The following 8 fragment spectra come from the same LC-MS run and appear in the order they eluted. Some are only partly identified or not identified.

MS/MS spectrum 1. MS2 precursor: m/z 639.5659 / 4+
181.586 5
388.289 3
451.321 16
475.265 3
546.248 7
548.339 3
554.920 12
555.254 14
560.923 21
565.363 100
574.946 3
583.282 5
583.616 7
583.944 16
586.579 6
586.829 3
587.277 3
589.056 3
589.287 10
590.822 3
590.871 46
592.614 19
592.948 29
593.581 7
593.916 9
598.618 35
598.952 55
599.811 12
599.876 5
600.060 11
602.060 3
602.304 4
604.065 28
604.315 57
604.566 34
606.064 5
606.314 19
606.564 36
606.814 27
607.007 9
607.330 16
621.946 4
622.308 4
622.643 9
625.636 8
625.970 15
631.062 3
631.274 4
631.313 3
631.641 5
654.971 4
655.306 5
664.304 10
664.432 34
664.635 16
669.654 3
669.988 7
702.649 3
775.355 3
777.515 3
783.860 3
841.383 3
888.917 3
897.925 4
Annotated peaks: 565.363 [y2], 664.432 [y3], 451.321 [y1], 664.635 [b14 3+ 13C], 664.304 [b14 3+], 593.916 [b12 3+ 13C], 593.581 [b12 3+], 631.274 [b13 3+], 777.515 [y4], 783.860 [b11-H3PO4 2+], 548.339 [y2-NH3]
Candidates, best first: {"[TMTpro]-TNTS[Phospho]TEDHQEHNLVNK[TMTpro]": "40%", "[TMTpro]-TNT[Phospho]STEDHQEHNLVNK[TMTpro]": "25%", "[TMTpro]-TNTST[Phospho]EDHQEHNLVNK[TMTpro]": "20%", "[TMTpro]-T[Phospho]NTSTEDHQEHNLVNK[TMTpro]": "5%"}
Species: Plasmodium falciparum

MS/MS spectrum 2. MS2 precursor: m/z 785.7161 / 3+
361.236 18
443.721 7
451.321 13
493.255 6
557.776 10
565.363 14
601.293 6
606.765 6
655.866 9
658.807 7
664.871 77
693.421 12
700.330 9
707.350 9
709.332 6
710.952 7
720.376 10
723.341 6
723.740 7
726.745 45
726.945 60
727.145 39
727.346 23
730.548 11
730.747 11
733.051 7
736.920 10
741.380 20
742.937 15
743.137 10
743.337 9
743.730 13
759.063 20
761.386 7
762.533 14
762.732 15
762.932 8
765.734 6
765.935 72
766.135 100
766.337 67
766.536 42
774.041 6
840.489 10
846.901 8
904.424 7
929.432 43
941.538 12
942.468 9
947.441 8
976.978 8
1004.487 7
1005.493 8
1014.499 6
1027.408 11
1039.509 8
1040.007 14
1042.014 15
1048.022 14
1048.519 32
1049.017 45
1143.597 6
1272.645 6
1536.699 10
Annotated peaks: 664.871 [y8 2+], 929.432 [b5-H3PO4], 361.236 [y3 2+], 565.363 [y2], 451.321 [y1], 1027.408 [b5], 1536.699 [b10-H3PO4], 655.866 [y8-H2O 2+], 942.468 [y12 2+], 846.901 [b11-H3PO4 2+]
Candidates, best first: {"[TMTpro]-S[Phospho]YNYDHNQIDRNK[TMTpro]": "90%"}
Species: Plasmodium falciparum
Order not shown by the fragments: Y2-D5, H6-D10

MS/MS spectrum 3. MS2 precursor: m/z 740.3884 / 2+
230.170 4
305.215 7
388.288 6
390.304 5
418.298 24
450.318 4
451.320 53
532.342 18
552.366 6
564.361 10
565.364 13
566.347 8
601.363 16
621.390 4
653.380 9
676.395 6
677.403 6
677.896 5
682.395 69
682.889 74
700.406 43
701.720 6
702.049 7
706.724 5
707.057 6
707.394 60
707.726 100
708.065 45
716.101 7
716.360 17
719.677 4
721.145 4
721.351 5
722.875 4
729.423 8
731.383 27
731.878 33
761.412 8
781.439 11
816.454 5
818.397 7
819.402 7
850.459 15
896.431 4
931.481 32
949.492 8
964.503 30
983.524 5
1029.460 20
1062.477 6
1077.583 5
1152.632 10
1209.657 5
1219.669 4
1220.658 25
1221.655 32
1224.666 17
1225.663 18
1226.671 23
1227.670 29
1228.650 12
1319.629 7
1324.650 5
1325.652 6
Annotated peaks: 451.320 [y1], 731.878 [parent-NH3 2+], 931.481 [b6-H3PO4], 964.503 [y6-H3PO4], 731.383 [parent-H2O 2+], 418.298 [b1], 1029.460 [b6], 532.342 [b2], 601.363 [b3-H3PO4], 850.459 [y5-H3PO4], 781.439 [y4], 653.380 [y3], 729.423 [b4-H3PO4], 566.347 [y2], 305.215 [cleaved tag], 1062.477 [y6], 390.304 [a1], 816.454 [b5-H3PO4]
Candidates, best first: {"[TMTpro]-LNS[Phospho]QSDK[TMTpro]": "50%", "[TMTpro]-INS[Phospho]QSDK[TMTpro]": "50%"}

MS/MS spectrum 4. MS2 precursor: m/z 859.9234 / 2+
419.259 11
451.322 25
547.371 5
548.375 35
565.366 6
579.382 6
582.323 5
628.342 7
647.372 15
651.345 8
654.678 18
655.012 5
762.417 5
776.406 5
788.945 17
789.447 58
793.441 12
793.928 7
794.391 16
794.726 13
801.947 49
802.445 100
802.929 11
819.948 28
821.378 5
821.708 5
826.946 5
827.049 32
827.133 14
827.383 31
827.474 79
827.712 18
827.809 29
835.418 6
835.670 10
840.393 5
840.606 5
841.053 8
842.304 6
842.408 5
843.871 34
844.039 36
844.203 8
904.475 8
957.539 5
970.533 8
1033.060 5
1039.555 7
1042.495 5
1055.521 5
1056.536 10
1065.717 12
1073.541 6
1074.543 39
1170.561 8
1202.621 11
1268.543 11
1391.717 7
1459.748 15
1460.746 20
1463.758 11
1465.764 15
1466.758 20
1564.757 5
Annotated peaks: 451.322 [y1], 1202.621 [y7-H3PO4], 1268.543 [b7], 419.259 [b1], 651.345 [b3-H3PO4], 970.533 [y5], 1170.561 [b7-H3PO4], 1039.555 [y6-H3PO4], 579.382 [y2], 1042.495 [b6-H3PO4], 582.323 [b2]
Candidates, best first: {"[TMTpro]-NYS[Phospho]NNYQK[TMTpro]": "90%"}
Species: Plasmodium falciparum
Order not shown by the fragments: N4-Y6

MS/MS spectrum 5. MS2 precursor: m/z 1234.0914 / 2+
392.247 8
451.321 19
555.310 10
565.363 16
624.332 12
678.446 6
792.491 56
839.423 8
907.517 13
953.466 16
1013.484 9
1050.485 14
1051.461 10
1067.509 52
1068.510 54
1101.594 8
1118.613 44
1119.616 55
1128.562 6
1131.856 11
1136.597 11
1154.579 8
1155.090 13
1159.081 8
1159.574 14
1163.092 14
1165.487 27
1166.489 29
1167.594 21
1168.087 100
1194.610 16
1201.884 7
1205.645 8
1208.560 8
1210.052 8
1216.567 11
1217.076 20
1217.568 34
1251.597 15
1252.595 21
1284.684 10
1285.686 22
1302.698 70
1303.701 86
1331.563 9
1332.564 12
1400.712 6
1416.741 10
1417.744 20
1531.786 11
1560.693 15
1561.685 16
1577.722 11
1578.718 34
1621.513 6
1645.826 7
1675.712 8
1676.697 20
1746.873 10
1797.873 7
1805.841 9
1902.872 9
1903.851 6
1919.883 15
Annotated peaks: 1303.701 [y9 13C], 1302.698 [y9], 792.491 [y4], 1119.616 [y7 13C], 1068.510 [b7-H3PO4 13C], 1067.509 [b7-H3PO4], 1118.613 [y7], 1166.489 [b7 13C], 1165.487 [b7], 1252.595 [b9-H3PO4 13C], 451.321 [y1], 953.466 [b6-H3PO4], 565.363 [y2], 1251.597 [b9-H3PO4], 907.517 [y5], 1332.564 [b9-H2O 13C], 624.332 [b3-H3PO4], 1577.722 [b12-H3PO4], 1416.741 [y10], 555.310 [b2], 1284.684 [y9-H2O], 1331.563 [b9-H2O], 1101.594 [y7-NH3], 1205.645 [y8], 839.423 [b5-H3PO4], 392.247 [b1], 678.446 [y3]
Candidates, best first: {"[TMTpro]-SYS[Phospho]TNNNPSPNDNLNK[TMTpro]": "75%", "[TMTpro]-SYST[Phospho]NNNPSPNDNLNK[TMTpro]": "20%"}
Species: Plasmodium falciparum

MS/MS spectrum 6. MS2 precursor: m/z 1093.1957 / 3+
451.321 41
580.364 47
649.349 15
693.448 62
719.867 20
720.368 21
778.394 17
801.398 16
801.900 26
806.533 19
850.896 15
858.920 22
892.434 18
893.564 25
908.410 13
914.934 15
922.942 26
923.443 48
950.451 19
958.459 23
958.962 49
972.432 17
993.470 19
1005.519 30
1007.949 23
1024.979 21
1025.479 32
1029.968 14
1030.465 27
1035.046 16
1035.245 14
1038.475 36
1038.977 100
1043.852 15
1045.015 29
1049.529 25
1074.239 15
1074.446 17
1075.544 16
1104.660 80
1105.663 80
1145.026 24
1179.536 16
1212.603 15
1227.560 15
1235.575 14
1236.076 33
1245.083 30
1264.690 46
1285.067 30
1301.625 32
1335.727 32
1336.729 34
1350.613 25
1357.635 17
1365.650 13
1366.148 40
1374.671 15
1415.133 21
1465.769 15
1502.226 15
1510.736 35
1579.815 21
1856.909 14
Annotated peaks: 1105.663 [y7 13C], 1104.660 [y7], 693.448 [y3], 958.962 [b14-H3PO4 2+ 13C], 923.443 [b13-H3PO4 2+ 13C], 580.364 [y2], 1264.690 [y8], 451.321 [y1], 1038.475 [b15-H3PO4 2+], 1336.729 [y9 13C], 1335.727 [y9], 1005.519 [b6], 1045.015 [y15-NH3 2+], 922.942 [b13-H3PO4 2+], 801.900 [b11-H3PO4 2+ 13C], 893.564 [y5], 958.459 [b14-H3PO4 2+], 720.368 [b10-H3PO4 2+ 13C], 719.867 [b10-H3PO4 2+], 806.533 [y4], 892.434 [b5], 778.394 [b4], 801.398 [b11-H3PO4 2+], 649.349 [b3]
Candidates, best first: {"[TMTpro]-ETNENIS[Phospho]HLNYNEAC[Carbamidomethyl]PNSIIEK[TMTpro]": "99%"}
Species: Plasmodium falciparum
Order not shown by the fragments: E1-N3, S7-E13, P16-N17

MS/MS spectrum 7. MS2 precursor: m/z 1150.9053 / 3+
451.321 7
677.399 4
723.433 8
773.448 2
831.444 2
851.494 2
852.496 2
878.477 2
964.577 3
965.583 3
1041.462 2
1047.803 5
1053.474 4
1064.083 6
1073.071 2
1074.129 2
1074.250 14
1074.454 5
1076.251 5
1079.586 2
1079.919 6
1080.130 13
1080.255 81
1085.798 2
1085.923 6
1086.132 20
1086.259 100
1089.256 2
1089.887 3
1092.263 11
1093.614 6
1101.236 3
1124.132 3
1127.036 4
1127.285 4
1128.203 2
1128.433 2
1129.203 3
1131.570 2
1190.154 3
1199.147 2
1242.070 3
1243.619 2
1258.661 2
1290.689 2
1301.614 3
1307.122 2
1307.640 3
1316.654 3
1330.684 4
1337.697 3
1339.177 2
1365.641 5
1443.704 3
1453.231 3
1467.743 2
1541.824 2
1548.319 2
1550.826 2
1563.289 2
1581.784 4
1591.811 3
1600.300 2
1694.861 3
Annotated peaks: 723.433 [y4], 451.321 [y1], 1093.614 [y7], 677.399 [b3], 965.583 [y6 13C], 964.577 [y6], 1337.697 [y9], 878.477 [b5], 851.494 [y5]
Candidates, best first: {"[TMTpro]-QMLSNS[Phospho]S[Phospho]LK[TMTpro]LNEEDELQGSQK[TMTpro]": "75%", "[TMTpro]-QMLS[Phospho]NS[Phospho]SLK[TMTpro]LNEEDELQGSQK[TMTpro]": "5%", "[TMTpro]-QMLS[Phospho]NSS[Phospho]LK[TMTpro]LNEEDELQGSQK[TMTpro]": "5%"}
Species: Plasmodium falciparum

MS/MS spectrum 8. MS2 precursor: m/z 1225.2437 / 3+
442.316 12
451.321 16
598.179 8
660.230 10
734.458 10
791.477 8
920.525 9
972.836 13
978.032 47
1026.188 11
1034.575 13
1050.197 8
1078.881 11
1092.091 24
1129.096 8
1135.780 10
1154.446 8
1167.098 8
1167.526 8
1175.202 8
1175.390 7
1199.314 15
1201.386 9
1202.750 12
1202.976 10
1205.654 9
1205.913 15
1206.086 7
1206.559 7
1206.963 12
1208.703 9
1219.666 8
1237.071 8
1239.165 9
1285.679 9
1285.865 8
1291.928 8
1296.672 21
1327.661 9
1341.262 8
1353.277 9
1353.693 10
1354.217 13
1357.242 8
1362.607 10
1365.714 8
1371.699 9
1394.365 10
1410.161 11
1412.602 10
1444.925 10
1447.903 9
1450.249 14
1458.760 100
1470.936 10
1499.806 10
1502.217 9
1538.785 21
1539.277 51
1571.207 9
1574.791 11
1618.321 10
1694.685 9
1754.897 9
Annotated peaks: 1458.760 [y19 2+], 1539.277 [y20 2+ 13C], 978.032 [y11 2+], 1092.091 [y13 2+], 1538.785 [y20 2+], 1296.672 [y16 2+], 451.321 [y1], 1450.249 [y19-NH3 2+], 1034.575 [y12 2+], 442.316 [y2 2+], 1353.693 [y17 2+], 660.230 [b6-H3PO4], 734.458 [y7 2+], 1239.165 [y15 2+], 920.525 [y10 2+], 791.477 [y8 2+], 598.179 [b5]
Candidates, best first: {"[Acetyl]-SETS[Phospho]AC[Carbamidomethyl]PLNDFFDIDEENNLDEIK[TMTpro]K[TMTpro]": "50%", "[Acetyl]-SET[Phospho]SAC[Carbamidomethyl]PLNDFFDIDEENNLDEIK[TMTpro]K[TMTpro]": "30%", "[Acetyl]-S[Phospho]ETSAC[Carbamidomethyl]PLNDFFDIDEENNLDEIK[TMTpro]K[TMTpro]": "20%"}

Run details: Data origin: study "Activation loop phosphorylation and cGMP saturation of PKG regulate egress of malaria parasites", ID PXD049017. Origin (species): Plasmodium falciparum 3D7. Experimental condition: strain: 3D7; material: schizonts; treatment: compound 2 for 2 h then washout for 15 min; extract: phosphopeptides (SMOAC TiO2 and Fe-NTA), high pH reversed-phase fraction; tmt mix: PKG-GFP control, pkg T695A and pkg T695E lines (rapamycin treated), 3 biological x 2 technical replicates; fraction: 4. Proteins were subjected to digestion with trypsin. MS/MS on Orbitrap Eclipse, fragmentation by CID.